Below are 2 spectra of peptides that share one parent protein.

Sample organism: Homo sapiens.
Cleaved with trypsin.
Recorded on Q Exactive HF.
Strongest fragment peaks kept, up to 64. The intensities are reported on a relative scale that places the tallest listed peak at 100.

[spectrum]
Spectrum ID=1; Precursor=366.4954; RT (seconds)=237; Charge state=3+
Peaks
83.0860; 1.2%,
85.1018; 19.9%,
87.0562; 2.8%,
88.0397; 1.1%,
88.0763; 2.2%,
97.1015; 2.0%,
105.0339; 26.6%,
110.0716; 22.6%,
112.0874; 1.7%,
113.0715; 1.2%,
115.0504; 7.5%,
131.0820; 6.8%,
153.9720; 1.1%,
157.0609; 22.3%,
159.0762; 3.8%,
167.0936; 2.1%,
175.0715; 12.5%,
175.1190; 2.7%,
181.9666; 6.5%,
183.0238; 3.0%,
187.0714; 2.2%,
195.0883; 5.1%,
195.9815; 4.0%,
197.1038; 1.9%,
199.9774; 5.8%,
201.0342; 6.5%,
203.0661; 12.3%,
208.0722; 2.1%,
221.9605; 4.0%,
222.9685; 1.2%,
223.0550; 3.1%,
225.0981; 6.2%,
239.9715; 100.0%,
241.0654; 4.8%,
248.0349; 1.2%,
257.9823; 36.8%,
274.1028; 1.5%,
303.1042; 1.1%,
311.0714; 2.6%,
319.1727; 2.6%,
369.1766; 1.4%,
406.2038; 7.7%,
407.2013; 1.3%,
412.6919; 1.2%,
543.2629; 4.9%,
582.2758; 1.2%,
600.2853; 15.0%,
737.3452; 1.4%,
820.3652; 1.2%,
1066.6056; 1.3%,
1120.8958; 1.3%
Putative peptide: SDASHGHSGSR
P(correct): 0.99
Other possibilities: none in contention
Identified fragments: imm(D) 88.04 | imm(H) 110.07 | imm(R-NH3) 112.09 | a_2 175.07 | y_1 175.12 | b_2 203.07 | b_3 274.10 | y_3 319.17 | y_7++ 369.18 | y_4 406.20 | y_8++ 412.69 | y_5 543.26 | y_6-H2O 582.28 | y_6 600.29 | y_7 737.35

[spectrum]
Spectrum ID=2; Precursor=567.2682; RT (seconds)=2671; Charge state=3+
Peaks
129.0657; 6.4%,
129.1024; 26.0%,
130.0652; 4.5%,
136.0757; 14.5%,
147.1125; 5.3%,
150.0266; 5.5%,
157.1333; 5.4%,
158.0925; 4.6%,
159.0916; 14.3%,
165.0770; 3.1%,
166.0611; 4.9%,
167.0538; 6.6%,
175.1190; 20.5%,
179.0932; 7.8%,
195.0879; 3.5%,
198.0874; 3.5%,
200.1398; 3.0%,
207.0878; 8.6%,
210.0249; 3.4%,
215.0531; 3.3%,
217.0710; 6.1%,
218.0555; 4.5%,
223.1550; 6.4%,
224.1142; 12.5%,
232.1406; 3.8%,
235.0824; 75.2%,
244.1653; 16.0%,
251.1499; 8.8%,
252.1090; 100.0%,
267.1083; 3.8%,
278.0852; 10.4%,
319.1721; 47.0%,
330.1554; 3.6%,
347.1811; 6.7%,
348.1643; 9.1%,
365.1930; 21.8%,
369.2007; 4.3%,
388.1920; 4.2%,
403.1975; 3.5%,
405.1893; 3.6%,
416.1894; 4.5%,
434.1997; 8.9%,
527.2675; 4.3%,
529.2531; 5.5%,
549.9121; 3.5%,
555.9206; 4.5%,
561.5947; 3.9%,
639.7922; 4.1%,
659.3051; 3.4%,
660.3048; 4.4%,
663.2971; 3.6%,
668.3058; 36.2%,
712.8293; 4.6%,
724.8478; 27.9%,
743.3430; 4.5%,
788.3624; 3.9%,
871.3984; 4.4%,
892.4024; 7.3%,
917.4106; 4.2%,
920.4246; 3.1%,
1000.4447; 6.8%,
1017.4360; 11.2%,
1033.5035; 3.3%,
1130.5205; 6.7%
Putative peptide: NHLGSAWEQSRDGSR
P(correct): 0.99
Other possibilities: none in contention
Identified fragments: y_1-NH3 158.09 | imm(W) 159.09 | y_1 175.12 | int(HL-CO) 223.16 | a_2 224.11 | b_2-NH3 235.08 | int(HL) 251.15 | b_2 252.11 | y_3 319.17 | b_3-H2O 347.18 | b_3-NH3 348.16 | b_3 365.19 | y_7++ 403.20 | b_4-NH3 405.19 | y_4-H2O 416.19 | y_4 434.20 | y_14+++ 529.25 | parent-NH3+++ 561.59 | y_11++ 639.79 | y_12-H2O++ 659.31 | y_6-NH3 660.30 | y_12++ 668.31 | y_13++ 724.85 | y_7-NH3 788.36 | y_8-NH3 917.41

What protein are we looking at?
Filaggrin (FLG, P20930).